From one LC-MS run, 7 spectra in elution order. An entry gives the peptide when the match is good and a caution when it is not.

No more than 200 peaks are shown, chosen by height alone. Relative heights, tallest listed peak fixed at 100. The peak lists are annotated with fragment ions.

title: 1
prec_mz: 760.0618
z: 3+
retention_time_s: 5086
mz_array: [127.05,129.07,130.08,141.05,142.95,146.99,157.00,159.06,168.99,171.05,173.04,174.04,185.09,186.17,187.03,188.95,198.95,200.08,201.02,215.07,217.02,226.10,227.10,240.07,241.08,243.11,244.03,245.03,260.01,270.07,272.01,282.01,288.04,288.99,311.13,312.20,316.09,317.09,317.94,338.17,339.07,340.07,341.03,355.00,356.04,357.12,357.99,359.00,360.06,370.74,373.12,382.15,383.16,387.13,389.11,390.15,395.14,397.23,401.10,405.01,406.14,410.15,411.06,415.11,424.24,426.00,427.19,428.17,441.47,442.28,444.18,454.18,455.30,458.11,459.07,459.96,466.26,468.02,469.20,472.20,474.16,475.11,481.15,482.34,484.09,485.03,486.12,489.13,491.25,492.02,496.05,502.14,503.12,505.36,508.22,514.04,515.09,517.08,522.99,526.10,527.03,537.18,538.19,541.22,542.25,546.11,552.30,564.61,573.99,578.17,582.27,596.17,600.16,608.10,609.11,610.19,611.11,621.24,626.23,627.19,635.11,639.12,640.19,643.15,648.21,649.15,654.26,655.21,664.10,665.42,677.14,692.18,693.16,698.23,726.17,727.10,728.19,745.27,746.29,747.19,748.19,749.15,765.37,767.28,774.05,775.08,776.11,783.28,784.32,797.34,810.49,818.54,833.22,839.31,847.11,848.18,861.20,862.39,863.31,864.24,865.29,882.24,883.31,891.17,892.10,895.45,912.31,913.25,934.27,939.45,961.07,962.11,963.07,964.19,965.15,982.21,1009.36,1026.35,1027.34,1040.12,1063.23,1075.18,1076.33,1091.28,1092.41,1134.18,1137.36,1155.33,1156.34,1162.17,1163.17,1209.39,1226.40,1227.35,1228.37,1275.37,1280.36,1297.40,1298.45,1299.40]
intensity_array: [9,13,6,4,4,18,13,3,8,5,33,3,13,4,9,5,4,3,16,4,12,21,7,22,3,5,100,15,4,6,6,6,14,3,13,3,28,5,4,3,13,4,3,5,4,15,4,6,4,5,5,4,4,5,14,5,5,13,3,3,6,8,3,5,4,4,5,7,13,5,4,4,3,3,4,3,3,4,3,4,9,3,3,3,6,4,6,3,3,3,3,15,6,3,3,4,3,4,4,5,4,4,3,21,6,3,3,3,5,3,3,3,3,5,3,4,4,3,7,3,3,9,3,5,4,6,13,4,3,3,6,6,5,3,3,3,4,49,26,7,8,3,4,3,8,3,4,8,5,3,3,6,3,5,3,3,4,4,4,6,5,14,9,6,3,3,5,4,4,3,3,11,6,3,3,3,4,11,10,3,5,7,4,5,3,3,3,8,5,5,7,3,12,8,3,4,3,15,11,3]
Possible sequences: unassigned
Observed mass: 2277.164 Da

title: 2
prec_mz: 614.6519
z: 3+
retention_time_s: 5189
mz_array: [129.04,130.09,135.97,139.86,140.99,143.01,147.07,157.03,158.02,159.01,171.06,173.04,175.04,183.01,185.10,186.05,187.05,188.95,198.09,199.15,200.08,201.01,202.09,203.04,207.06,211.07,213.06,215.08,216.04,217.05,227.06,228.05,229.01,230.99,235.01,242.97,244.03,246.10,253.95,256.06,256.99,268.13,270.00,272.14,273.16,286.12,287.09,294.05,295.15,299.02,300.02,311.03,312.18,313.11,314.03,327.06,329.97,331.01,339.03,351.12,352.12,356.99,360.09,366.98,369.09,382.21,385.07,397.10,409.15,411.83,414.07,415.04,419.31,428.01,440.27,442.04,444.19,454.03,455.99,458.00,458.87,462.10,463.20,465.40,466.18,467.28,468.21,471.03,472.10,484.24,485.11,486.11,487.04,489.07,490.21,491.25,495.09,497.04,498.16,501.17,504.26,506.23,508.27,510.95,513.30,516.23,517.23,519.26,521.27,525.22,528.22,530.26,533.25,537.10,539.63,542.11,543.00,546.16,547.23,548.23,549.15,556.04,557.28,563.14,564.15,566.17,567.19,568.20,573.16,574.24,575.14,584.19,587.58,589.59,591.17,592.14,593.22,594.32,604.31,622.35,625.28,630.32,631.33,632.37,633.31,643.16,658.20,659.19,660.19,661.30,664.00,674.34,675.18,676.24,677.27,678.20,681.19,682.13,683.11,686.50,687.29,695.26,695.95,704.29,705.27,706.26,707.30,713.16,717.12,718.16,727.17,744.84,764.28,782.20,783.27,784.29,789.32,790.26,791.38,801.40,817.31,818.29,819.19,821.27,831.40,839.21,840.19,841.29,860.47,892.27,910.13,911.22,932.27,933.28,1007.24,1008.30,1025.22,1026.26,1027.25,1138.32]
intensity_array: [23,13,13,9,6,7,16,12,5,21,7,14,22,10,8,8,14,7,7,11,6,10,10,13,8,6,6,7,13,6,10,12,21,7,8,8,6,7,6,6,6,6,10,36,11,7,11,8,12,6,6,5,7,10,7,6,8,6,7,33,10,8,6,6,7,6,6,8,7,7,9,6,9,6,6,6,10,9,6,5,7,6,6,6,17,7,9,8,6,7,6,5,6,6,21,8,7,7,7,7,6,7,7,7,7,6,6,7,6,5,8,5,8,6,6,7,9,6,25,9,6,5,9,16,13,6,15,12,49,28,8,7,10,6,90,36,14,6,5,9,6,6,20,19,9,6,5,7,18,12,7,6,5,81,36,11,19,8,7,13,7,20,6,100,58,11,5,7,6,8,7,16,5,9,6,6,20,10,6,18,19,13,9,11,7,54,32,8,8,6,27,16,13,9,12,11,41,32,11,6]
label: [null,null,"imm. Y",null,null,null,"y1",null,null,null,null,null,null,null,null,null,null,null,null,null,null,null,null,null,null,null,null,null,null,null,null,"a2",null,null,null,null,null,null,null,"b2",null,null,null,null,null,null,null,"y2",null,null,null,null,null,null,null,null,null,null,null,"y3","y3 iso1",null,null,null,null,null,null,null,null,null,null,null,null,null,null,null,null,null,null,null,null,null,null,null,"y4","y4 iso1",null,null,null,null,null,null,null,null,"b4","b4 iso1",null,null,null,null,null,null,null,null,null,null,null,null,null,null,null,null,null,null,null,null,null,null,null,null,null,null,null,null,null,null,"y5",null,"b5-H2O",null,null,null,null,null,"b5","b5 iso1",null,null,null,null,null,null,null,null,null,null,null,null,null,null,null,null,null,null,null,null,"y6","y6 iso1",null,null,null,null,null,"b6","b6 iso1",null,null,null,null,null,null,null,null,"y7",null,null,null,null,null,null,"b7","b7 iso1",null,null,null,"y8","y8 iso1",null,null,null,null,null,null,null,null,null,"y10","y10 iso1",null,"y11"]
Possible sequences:
1) RVYATILN[+0.9840]AGTNTDGFK | 0.95
Molecular formula: C81H128N22O27 | Error: +1.1 ppm | Matched intensity: 30% | Backbone bonds with an ion: 13 of 16 | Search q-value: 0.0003 | Organism: Homo sapiens | Observed mass: 1840.934 Da

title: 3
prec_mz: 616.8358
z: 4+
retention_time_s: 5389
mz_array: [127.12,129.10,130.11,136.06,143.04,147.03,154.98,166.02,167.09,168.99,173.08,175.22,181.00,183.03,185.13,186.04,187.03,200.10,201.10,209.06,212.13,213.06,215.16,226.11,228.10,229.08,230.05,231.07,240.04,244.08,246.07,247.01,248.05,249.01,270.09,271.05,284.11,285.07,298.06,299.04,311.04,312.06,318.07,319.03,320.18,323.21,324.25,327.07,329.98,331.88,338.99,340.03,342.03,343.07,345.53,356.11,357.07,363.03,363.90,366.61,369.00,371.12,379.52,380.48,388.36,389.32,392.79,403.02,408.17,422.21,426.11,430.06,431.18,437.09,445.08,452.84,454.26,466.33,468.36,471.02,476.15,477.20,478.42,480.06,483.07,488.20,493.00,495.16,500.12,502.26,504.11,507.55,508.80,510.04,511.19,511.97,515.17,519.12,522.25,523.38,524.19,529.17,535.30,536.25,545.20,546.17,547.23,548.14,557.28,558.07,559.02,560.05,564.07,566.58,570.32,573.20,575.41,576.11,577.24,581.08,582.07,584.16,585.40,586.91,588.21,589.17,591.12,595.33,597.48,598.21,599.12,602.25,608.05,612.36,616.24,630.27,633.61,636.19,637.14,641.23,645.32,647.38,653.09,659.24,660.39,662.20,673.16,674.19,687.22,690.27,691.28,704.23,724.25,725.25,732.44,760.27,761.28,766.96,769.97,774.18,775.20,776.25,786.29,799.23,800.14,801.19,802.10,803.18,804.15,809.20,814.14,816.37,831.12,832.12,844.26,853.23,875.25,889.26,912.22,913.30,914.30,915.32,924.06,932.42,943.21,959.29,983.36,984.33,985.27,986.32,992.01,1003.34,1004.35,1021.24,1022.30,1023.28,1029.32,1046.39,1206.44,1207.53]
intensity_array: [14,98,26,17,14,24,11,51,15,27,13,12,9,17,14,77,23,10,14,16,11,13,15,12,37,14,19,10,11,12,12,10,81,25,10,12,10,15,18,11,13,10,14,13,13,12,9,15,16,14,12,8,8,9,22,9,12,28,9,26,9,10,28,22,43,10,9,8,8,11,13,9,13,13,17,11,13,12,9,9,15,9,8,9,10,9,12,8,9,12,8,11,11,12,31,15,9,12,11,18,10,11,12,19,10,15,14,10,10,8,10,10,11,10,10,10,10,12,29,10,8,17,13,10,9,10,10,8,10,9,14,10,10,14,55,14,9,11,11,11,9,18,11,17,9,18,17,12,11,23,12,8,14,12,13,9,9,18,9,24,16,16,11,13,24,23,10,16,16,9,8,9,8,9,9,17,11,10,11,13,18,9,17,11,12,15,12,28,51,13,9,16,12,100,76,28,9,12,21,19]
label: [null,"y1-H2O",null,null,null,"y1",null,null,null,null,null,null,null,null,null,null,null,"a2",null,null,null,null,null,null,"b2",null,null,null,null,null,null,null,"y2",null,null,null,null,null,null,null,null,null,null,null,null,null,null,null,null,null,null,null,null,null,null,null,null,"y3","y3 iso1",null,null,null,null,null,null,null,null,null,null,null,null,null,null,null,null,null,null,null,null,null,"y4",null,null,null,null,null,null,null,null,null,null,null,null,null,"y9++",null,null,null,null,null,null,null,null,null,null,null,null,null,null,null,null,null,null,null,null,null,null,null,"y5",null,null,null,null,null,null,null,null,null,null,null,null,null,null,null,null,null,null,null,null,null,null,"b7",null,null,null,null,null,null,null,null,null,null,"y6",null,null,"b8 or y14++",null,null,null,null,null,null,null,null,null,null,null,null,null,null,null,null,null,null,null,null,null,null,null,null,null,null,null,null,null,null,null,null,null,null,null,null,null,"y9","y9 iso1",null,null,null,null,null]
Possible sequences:
1) VKAHGPGLEGGLVGK[+43.0058]PAEFTIDTK | 0.45
2) [+43.0058]-VKAHGPGLEGGLVGKPAEFTIDTK | 0.25
3) VK[+43.0058]AHGPGLEGGLVGKPAEFTIDTK | 0.10
4) another sequence or form | 0.20
The site of the modification is ambiguous.
Observed mass: 2463.314 Da

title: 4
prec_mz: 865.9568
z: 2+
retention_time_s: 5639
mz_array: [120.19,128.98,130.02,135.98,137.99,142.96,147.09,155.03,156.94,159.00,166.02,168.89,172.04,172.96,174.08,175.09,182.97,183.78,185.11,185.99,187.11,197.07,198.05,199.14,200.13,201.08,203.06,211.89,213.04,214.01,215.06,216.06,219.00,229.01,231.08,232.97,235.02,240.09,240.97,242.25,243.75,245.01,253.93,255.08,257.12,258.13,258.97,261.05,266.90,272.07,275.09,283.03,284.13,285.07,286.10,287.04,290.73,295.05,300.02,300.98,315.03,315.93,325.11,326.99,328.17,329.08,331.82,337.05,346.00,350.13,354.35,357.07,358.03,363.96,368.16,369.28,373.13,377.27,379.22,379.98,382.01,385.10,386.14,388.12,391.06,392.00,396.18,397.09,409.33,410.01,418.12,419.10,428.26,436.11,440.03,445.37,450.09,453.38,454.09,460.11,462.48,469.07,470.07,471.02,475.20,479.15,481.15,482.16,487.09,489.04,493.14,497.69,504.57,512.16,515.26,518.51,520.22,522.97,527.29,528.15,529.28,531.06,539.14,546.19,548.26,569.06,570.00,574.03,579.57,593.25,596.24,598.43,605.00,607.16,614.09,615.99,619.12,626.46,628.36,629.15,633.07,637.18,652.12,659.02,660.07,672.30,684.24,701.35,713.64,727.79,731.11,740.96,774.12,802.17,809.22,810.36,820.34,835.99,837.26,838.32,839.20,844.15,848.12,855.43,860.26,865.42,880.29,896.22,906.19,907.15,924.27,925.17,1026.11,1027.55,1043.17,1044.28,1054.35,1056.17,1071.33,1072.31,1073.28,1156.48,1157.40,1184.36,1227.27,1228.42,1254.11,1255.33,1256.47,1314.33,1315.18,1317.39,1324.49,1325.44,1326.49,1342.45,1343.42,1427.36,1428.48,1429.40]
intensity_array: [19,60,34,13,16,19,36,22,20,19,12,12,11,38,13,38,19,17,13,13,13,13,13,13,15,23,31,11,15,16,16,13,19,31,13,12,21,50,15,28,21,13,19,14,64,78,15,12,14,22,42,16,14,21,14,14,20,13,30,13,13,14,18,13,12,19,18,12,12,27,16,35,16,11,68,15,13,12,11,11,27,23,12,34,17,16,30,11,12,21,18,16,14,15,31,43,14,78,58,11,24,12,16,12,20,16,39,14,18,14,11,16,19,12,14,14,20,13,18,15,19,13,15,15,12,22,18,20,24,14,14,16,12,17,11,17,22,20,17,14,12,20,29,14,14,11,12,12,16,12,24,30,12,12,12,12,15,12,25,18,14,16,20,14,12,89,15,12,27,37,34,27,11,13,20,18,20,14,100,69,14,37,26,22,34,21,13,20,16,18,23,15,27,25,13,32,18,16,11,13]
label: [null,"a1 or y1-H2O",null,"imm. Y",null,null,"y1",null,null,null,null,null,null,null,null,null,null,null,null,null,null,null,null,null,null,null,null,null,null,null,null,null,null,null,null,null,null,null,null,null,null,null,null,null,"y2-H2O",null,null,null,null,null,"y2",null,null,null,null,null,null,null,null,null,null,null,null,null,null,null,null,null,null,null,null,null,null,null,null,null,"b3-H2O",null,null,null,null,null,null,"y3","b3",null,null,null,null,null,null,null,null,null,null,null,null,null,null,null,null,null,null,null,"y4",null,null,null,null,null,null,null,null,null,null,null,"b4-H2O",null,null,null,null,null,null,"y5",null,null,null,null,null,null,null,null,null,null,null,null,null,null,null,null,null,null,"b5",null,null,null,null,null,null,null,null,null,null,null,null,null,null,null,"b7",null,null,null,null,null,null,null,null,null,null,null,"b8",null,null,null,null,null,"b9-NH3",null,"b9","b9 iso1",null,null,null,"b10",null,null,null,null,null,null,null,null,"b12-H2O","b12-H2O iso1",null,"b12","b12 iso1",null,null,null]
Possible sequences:
1) RAYFNGQSFIASIQK at M+1 | 0.99
Molecular formula: C79H120N22O22 | Matched intensity: 18% | Backbone bonds with an ion: 10 of 14 | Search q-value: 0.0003 | Organism: Homo sapiens | Observed mass: 1729.899 Da (M+1 peak)

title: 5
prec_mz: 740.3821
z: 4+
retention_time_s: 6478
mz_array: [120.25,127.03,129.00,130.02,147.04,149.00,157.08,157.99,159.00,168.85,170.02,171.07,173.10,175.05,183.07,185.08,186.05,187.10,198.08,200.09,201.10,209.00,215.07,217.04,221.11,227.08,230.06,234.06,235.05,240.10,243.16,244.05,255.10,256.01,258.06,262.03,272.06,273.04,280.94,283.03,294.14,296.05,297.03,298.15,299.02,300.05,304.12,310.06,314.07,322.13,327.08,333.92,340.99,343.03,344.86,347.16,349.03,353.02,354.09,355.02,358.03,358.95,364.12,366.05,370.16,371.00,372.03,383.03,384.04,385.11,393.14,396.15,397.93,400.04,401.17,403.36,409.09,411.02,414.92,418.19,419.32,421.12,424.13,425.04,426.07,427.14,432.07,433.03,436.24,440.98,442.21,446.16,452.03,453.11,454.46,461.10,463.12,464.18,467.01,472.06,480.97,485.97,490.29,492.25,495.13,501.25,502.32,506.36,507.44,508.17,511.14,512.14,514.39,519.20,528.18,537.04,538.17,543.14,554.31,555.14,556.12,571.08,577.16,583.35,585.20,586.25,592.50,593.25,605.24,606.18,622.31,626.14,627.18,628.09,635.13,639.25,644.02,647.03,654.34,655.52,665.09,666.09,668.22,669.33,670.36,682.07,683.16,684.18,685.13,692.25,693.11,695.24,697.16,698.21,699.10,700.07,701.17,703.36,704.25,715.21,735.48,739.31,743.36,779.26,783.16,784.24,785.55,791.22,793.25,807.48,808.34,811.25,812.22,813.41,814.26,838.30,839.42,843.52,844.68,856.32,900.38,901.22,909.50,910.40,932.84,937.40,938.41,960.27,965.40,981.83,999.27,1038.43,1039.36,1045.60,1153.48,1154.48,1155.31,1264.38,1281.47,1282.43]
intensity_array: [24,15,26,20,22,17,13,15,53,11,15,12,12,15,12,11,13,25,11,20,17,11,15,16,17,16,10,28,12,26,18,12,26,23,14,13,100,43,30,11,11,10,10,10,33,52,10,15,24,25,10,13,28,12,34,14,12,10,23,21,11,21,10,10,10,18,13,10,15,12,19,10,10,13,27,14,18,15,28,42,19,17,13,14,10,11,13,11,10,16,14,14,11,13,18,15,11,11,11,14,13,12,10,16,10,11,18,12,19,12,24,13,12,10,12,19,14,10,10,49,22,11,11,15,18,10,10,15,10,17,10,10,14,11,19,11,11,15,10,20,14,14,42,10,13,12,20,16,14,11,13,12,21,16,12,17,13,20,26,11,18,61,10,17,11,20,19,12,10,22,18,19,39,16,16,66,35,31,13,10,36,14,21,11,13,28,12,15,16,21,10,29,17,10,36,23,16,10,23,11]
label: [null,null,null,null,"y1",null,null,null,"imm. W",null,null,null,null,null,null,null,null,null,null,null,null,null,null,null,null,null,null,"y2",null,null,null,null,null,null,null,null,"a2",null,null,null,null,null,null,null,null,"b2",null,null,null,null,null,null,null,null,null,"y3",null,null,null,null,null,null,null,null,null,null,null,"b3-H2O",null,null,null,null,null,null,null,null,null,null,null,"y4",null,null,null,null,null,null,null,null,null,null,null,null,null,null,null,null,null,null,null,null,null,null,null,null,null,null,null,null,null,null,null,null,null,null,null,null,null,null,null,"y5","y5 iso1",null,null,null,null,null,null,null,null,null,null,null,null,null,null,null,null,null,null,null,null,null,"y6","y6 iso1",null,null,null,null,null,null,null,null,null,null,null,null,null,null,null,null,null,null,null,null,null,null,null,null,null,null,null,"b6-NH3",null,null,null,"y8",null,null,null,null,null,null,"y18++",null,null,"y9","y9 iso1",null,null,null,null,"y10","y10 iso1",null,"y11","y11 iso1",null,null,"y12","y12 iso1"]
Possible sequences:
1) WITK[+43.0058]QQNAQGGFSSTQDTVVALHALSK | 0.85
2) another sequence or form | 0.15
Molecular formula: C129H204N38O42 | Error: -0.1 ppm | Matched intensity: 21% | Backbone bonds with an ion: 13 of 26 | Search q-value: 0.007 | Organism: Homo sapiens | Observed mass: 2957.499 Da

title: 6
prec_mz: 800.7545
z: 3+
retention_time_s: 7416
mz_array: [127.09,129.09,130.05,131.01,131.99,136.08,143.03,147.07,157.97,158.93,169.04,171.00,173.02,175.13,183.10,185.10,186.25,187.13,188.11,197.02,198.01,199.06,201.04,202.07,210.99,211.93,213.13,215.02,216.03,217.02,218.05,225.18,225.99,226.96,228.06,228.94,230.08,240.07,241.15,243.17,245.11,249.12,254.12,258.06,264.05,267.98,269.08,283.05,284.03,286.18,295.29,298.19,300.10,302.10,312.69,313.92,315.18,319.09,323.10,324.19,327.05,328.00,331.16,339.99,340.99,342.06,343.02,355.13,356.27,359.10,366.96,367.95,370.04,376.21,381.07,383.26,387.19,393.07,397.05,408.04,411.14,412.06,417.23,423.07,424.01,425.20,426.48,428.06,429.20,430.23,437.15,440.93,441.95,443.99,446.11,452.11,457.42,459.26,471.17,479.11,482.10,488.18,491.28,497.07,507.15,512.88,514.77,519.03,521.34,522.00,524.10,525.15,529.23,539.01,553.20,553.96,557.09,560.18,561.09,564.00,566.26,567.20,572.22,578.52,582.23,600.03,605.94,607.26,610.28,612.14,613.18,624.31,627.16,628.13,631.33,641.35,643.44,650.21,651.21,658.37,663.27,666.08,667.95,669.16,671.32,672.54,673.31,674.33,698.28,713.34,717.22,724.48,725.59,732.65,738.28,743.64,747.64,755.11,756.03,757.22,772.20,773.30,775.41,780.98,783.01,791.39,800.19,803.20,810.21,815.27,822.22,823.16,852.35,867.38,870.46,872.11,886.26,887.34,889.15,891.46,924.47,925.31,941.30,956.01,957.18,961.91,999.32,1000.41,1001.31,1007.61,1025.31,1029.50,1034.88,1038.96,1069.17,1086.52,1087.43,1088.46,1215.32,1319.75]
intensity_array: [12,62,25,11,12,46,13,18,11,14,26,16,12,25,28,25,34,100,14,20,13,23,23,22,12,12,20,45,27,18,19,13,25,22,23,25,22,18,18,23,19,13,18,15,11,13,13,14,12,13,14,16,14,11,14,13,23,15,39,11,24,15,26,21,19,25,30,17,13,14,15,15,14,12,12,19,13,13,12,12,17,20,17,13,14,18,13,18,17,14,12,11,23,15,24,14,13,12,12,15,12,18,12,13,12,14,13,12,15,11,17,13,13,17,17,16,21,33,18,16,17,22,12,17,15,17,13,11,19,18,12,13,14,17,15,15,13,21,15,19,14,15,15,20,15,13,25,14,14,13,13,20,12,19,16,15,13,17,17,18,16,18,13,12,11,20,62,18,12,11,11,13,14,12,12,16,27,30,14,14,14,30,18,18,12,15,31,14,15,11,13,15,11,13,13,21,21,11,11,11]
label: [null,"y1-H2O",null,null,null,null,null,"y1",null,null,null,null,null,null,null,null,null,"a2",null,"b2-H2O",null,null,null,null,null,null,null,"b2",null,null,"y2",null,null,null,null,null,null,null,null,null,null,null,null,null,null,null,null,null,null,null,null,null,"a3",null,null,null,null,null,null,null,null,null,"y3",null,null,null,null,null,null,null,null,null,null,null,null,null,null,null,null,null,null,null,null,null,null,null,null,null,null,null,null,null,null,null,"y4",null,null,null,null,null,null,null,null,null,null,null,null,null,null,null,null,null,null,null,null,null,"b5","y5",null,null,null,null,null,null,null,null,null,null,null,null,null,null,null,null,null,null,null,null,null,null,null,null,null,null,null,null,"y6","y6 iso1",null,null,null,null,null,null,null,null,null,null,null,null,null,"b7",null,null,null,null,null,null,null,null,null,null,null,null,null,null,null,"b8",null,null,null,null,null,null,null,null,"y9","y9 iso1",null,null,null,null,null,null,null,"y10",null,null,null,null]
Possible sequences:
1) DVLNDSENKAQVSLNVLNDLAK at M+1 | 0.99
Molecular formula: C101H171N29O38 | Matched intensity: 15% | Backbone bonds with an ion: 12 of 21 | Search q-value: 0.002 | Organism: Homo sapiens | Observed mass: 2399.242 Da (M+1 peak)

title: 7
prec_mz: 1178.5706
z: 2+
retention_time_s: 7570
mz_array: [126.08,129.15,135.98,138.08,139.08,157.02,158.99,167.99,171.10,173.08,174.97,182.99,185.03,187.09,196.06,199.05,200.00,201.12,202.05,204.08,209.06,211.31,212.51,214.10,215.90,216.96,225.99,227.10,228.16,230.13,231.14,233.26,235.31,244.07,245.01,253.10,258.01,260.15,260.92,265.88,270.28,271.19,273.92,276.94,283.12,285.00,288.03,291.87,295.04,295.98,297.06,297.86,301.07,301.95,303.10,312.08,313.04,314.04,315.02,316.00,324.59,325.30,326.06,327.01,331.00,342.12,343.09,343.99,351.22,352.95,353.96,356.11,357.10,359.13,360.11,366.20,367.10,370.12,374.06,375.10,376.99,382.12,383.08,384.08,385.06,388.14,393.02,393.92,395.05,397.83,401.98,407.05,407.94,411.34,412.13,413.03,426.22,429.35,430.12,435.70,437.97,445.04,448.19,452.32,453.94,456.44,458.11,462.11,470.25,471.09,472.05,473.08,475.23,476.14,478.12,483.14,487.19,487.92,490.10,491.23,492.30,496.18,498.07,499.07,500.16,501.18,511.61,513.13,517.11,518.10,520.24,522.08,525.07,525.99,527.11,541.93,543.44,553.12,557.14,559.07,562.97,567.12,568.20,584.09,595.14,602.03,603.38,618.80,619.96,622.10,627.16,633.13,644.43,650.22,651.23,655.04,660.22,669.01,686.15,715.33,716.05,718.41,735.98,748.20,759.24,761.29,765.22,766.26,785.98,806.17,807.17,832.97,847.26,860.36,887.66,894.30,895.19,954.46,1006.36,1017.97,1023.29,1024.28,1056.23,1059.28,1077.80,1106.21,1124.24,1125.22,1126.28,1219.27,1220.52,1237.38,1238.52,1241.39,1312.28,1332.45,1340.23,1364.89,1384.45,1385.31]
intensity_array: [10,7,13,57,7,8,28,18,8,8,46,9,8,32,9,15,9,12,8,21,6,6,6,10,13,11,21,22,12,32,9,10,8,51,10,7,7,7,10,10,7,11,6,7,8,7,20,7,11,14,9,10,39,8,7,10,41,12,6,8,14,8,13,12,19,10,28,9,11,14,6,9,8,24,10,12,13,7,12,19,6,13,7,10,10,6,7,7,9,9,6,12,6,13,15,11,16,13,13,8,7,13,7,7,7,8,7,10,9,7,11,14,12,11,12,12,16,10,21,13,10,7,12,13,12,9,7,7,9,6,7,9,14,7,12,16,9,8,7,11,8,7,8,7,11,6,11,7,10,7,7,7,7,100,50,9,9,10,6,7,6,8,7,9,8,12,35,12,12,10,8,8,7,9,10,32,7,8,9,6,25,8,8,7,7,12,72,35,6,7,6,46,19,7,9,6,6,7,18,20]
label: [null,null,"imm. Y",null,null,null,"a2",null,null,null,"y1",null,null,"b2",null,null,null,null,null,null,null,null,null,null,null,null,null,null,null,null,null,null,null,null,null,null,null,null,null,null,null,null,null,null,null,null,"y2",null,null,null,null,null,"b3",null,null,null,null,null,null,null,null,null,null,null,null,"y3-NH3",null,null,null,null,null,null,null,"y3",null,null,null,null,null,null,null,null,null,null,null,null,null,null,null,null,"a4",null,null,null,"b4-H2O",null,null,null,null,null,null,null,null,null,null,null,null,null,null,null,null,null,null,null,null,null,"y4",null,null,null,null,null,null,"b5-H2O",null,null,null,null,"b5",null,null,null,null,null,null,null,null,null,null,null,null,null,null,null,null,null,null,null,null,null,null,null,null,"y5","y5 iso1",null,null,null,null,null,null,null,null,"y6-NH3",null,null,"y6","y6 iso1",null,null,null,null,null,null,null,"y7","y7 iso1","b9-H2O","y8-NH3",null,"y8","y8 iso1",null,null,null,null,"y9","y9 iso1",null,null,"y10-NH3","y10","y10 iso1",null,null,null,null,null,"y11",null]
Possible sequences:
1) SVNESLN[+0.9840]NLFITEEDYQALR | 0.65
2) SVNESLNN[+0.9840]LFITEEDYQALR | 0.25
The site of the modification is ambiguous.
Organism: Homo sapiens | Observed mass: 2355.127 Da

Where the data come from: Sample organism: Homo sapiens. Recorded for this sample: run type: fraction series; material: subcutaneous adipose tissue; fraction: gel slice 1. Digestion was done with trypsin. The data come from Orbitrap Fusion Lumos. Fragment m/z values are accurate only to about 0.5.